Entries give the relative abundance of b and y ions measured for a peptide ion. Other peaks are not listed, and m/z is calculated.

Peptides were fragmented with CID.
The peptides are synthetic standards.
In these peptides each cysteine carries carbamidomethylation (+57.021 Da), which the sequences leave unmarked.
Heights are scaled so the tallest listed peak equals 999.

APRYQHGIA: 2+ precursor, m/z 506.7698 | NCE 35
377.193	110	b6^2+
397.219	80	y4
405.704	669	b7^2+
422.725	10	y7^2+
462.246	999	b8^2+
471.251	60	y8^2+
488.262	50	b4
616.320	70	b5
753.379	100	b6
810.401	30	b7

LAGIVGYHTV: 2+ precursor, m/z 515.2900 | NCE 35
185.128	200	b2
219.134	18	y2
242.150	164	b3
338.177	18	y6^2+
355.234	400	b4
356.193	109	y3
454.302	345	b5
456.751	127	b9^2+
458.748	54	y9^2+
576.278	618	y5
674.387	36	b7
675.346	999	y6
788.430	36	y7
811.446	36	b8
845.452	327	y8
912.494	36	b9
916.489	36	y9

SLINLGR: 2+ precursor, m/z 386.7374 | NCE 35
201.123	390	b2
232.140	80	y2
286.679	150	y5^2+
314.207	130	b3
343.221	20	y6^2+
345.224	50	y3
428.250	30	b4
459.267	350	y4
541.334	40	b5
572.352	999	y5

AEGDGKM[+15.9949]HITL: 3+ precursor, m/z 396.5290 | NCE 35
201.087	120	b2
233.150	30	y2
353.147	20	b7^2+
373.135	20	b4
408.226	90	y7^2+
478.219	20	b9^2+
494.250	999	y9^2+
528.743	30	b10^2+
558.771	80	y10^2+

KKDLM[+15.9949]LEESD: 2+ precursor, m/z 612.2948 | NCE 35
221.077	382	y2
257.197	118	b2
350.119	206	y3
372.224	294	b3
373.217	88	b6^2+
437.739	176	b7^2+
479.162	206	y4
485.308	441	b4
502.260	735	b8^2+
545.776	999	b9^2+
548.247	88	y9^2+
592.246	529	y5
632.344	441	b5
739.281	176	y6
745.428	529	b6
852.366	235	y7
874.470	970	b7
967.392	88	y8
1003.513	735	b8
1090.545	59	b9
1095.487	235	y9

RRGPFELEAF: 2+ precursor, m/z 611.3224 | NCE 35
237.123	50	y2
307.680	30	b5^2+
313.210	50	b2
372.201	380	b6^2+
428.743	150	b7^2+
479.250	140	y4
493.264	999	b8^2+
528.783	190	b9^2+
743.395	20	b6
852.414	20	y7
909.435	20	y8
1065.536	20	y9

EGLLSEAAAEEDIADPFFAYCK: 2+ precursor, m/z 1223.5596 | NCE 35
470.207	110	y3
541.244	140	y4
629.314	20	b6
688.312	110	y5
700.351	40	b7
771.388	60	b8
835.381	30	y6
842.425	100	b9
932.433	999	y7
971.468	110	b10
1017.443	20	y18^2+
1047.460	619	y8
1100.511	110	b11
1118.498	529	y9
1130.528	10	y20^2+
1159.038	10	y21^2+
1231.582	40	y10
1328.622	190	b13
1346.609	210	y11
1399.659	180	b14
1475.651	250	y12
1514.686	300	b15
1604.694	240	y13
1675.731	220	y14
1746.768	130	y15
1758.807	50	b17
1817.805	70	y16
1905.875	60	b18
1946.848	20	y17
1976.912	50	b19